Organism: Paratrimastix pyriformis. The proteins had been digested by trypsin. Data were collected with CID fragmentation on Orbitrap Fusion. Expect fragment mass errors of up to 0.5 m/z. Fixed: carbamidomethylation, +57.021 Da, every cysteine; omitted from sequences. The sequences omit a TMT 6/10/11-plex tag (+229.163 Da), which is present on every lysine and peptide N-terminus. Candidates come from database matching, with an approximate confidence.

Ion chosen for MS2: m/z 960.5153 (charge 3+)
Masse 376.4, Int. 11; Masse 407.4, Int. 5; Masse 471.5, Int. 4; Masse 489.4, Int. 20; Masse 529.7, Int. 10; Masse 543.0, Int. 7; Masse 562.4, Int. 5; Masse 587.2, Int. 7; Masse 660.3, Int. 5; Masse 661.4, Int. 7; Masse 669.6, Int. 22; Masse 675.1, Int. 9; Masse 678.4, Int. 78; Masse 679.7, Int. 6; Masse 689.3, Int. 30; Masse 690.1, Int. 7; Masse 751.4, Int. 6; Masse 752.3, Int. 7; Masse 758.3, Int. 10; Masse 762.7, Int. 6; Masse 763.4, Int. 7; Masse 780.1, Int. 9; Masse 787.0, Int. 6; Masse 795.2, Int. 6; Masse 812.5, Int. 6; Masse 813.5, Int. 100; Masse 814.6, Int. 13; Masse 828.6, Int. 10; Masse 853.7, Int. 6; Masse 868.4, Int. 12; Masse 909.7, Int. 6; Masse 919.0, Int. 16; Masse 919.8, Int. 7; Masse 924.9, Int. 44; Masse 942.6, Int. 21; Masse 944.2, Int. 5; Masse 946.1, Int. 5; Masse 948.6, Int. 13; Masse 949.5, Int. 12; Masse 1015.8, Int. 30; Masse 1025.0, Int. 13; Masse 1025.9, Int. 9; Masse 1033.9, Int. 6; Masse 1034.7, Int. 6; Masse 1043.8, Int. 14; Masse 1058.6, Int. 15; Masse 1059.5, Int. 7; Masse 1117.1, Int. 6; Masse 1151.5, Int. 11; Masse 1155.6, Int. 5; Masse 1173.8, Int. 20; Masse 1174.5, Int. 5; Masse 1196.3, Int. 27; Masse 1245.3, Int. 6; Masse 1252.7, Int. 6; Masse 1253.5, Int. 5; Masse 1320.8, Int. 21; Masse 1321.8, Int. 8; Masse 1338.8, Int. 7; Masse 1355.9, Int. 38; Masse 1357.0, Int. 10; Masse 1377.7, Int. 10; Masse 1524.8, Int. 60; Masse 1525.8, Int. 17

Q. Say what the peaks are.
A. 376.4 is y1 +K | 489.4 is y2 +L | 813.5 is y5 +PNI | 407.4 is y5^2+ | 942.6 is y6 +E | 1043.8 is y7 +T | 1355.9 is y10 +PNT | 678.4 is y10^2+ | 752.3 is y11^2+ +F | 828.6 is b5 | 1058.6 is b7 +MV | 1173.8 is b8 +D | 1320.8 is b9 +F | 1377.7 is b10 +G | 689.3 is b10^2+ | 1524.8 is b11 +F | 868.4 is b13^2+ +PN | 919.0 is b14^2+ +T | 1338.8 is y10-17 | 669.6 is y10-18^2+ | 1155.6 is b8-18 | 1025.0 is b16-18^2+ | 1196.3 is b19^2+ or y19-18^2+ | 814.6 is y5 M+1 | 1059.5 is b7 M+1 | 1321.8 is b9 M+1 | 1357.0 is y10 M+1 | 1525.8 is b11 M+1

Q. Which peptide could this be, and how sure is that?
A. QILDEMVDFGFPNTTEPNILK
Probability: 99%

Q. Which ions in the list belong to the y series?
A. y1, y2, y5, y6, y7, y10 and y11.

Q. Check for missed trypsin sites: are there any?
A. Missed sites: 0.